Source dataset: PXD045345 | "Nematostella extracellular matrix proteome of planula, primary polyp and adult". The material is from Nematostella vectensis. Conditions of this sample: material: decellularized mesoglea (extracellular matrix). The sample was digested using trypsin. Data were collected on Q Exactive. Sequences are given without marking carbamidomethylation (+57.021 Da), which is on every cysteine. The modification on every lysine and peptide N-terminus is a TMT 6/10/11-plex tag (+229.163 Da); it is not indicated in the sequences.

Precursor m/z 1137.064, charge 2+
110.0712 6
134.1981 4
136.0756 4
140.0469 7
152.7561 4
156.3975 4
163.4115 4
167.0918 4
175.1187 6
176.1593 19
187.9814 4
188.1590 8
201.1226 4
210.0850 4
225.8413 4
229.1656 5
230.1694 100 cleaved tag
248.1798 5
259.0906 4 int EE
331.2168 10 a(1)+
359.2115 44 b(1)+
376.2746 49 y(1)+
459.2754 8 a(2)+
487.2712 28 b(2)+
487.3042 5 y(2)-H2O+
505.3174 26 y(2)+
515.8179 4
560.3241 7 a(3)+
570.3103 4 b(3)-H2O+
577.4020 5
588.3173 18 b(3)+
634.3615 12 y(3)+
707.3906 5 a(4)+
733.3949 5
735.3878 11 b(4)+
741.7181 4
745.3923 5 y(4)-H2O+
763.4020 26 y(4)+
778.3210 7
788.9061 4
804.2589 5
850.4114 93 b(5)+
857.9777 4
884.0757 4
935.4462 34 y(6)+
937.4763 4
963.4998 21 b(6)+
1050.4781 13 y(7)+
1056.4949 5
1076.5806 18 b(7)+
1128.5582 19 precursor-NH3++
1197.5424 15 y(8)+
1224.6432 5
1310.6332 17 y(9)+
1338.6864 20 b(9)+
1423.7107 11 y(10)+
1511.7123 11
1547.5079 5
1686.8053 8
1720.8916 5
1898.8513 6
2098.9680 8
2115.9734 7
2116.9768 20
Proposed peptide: EQTFDILFDGDEEEK - 0.99
Modified residues: only the fixed ones | Molecular formula: C95[13C]8H155N19[15N]2O36 | Backbone bonds with an ion: 13 of 14 | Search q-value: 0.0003 | Organism: Nematostella vectensis | Observed mass: 2272.113 Da | Residues whose order the peaks leave open: G10-D11